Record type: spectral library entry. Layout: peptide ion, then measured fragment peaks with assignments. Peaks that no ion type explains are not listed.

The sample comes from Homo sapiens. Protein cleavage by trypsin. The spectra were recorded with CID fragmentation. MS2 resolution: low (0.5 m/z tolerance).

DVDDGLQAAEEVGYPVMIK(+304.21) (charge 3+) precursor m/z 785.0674
> peak_mz=446.2; I=59; id=y5^2
> peak_mz=451.3; I=100; id=y1
> peak_mz=452.3; I=19; id=y1 iso1
> peak_mz=527.8; I=12; id=y6^2
> peak_mz=556.3; I=13; id=y7^2
> peak_mz=564.4; I=85; id=y2
> peak_mz=565.4; I=26; id=y2 iso1
> peak_mz=605.8; I=8; id=y8^2
> peak_mz=615.3; I=11; id=b6
> peak_mz=661.4; I=7; id=y9-18^2
> peak_mz=670.8; I=16; id=y9^2
> peak_mz=695.5; I=66; id=y3
> peak_mz=696.5; I=27; id=y3 iso1
> peak_mz=732.3; I=8; id=b14^2
> peak_mz=734.9; I=18; id=y10^2
> peak_mz=743.3; I=17; id=b7
> peak_mz=744.4; I=9; id=b7 iso1
> peak_mz=770.4; I=17; id=y11^2
> peak_mz=794.6; I=8; id=y4
> peak_mz=814.3; I=20; id=b8
> peak_mz=815.4; I=9; id=b8 iso1
> peak_mz=830.4; I=24; id=b16^2
> peak_mz=870.4; I=14; id=y13^2
> peak_mz=885.4; I=22; id=b9
> peak_mz=886.4; I=12; id=b9 iso1
> peak_mz=891.6; I=46; id=y5
> peak_mz=892.5; I=26; id=y5 iso1
> peak_mz=895.9; I=25; id=b17^2
> peak_mz=951.9; I=11; id=b18^2
> peak_mz=1014.4; I=16; id=b10
> peak_mz=1015.4; I=10; id=b10 iso1
> peak_mz=1143.5; I=9; id=b11
> peak_mz=1144.5; I=7; id=b11 iso1
> peak_mz=1242.5; I=22; id=b12
> peak_mz=1243.5; I=19; id=b12 iso1
> peak_mz=1299.6; I=16; id=b13
> peak_mz=1300.6; I=14; id=b13 iso1
> peak_mz=1445.6; I=7; id=b14-17
> peak_mz=1462.7; I=43; id=b14
> peak_mz=1463.6; I=46; id=b14 iso1
ID confidence: 99%

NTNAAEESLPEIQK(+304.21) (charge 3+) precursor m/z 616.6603
> peak_mz=290.3; I=7; id=y2^2
> peak_mz=346.8; I=11; id=y3^2
> peak_mz=451.3; I=49; id=y1
> peak_mz=459.8; I=100; id=y5^2
> peak_mz=472.2; I=5; id=b5
> peak_mz=516.3; I=10; id=y6^2
> peak_mz=559.9; I=7; id=y7^2
> peak_mz=562.4; I=5; id=y2-17
> peak_mz=579.4; I=44; id=y2
> peak_mz=580.4; I=13; id=y2 iso1
> peak_mz=584.2; I=4; id=b6-17
> peak_mz=601.3; I=12; id=b6
> peak_mz=602.3; I=5; id=b6 iso1
> peak_mz=635.3; I=7; id=b12^2
> peak_mz=688.8; I=5; id=y9^2
> peak_mz=692.5; I=4; id=y3
> peak_mz=730.3; I=5; id=b7
> peak_mz=817.3; I=5; id=b8
> peak_mz=912.4; I=17; id=b9-18
> peak_mz=918.6; I=4; id=y5
> peak_mz=930.5; I=34; id=b9
> peak_mz=931.5; I=20; id=b9 iso1
> peak_mz=1156.5; I=10; id=b11
> peak_mz=1157.5; I=6; id=b11 iso1
ID confidence: 99%